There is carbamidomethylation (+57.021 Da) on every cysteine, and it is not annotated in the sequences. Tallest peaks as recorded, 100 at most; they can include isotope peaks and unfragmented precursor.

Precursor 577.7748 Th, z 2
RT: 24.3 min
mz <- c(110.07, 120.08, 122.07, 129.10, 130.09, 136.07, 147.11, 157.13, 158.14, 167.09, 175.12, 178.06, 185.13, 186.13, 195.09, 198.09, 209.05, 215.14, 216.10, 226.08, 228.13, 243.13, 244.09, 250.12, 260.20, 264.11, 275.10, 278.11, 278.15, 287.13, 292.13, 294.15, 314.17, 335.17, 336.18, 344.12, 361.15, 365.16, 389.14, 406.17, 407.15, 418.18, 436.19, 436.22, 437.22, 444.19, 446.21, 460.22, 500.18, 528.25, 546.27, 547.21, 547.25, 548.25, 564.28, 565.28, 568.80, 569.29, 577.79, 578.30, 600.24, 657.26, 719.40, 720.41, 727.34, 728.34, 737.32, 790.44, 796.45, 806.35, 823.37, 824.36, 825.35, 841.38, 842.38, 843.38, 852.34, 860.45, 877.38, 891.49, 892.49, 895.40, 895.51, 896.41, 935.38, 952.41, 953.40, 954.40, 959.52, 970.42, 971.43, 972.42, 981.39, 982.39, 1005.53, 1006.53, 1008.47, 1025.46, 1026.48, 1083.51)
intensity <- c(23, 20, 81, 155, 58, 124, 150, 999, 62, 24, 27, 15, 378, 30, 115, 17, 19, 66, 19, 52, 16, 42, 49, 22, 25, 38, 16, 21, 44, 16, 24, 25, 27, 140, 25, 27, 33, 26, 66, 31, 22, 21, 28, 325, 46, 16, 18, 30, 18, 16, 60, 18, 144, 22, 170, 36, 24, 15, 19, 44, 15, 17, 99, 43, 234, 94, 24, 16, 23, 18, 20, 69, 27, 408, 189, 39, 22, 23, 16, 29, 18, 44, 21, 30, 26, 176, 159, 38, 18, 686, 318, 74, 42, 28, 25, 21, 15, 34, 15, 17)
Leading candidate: ALENYQTGMK
Confidence: 99%
Competing matches: none
Modified residues: none
Molecular formula: C49H79N13O17S
Monoisotopic mass: 1153.5438 Da
Cleavages seen: 9 of 9
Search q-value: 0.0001
Protein: Response regulator receiver protein (Fjoh_1291, A5FKE6)
Residues: 127-136
Residues the ladder does not order: none
Peaks accounted for: 147.11 (y1); 278.15 (y2); 335.17 (y3); 436.22 (y4); 564.28 (y5); 727.34 (y6); 841.38 (y7); 970.42 (y8); 1083.51 (y9); 185.13 (b2); 314.17 (b3); 129.10 (y1-H2O); 130.09 (y1-NH3); 546.27 (y5-H2O); 547.25 (y5-NH3); 823.37 (y7-H2O); 824.36 (y7-NH3); 952.41 (y8-H2O); 953.40 (y8-NH3); 157.13 (a2); 215.14 (internal LE-CO); 216.10 (internal EN-CO); 226.08 (internal EN-H2O); 243.13 (internal LE); 244.09 (internal EN); 250.12 (internal NY-CO); 278.11 (internal NY); 287.13 (internal QTG); 292.13 (internal YQ); 389.14 (internal ENY-H2O); 406.17 (internal NYQ); 407.15 (internal ENY); 136.07 (imm(Y)); 158.14 (a2 iso1); 186.13 (b2 iso1); 336.18 (y3 iso1); 437.22 (y4 iso1); 548.25 (y5-NH3 iso1); 565.28 (y5 iso1); 728.34 (y6 iso1); 842.38 (y7 iso1); 843.38 (y7 iso2); 954.40 (y8-NH3 iso1); 971.43 (y8 iso1); 972.42 (y8 iso2)

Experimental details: The sample analysed here came from Flavobacterium johnsoniae UW101. The sample: strain: UW101; material: soluble fraction; extract: SDS-PAGE gel bands, trypsin digest. Protein digestion was performed with trypsin. Instrument | Orbitrap Fusion Lumos.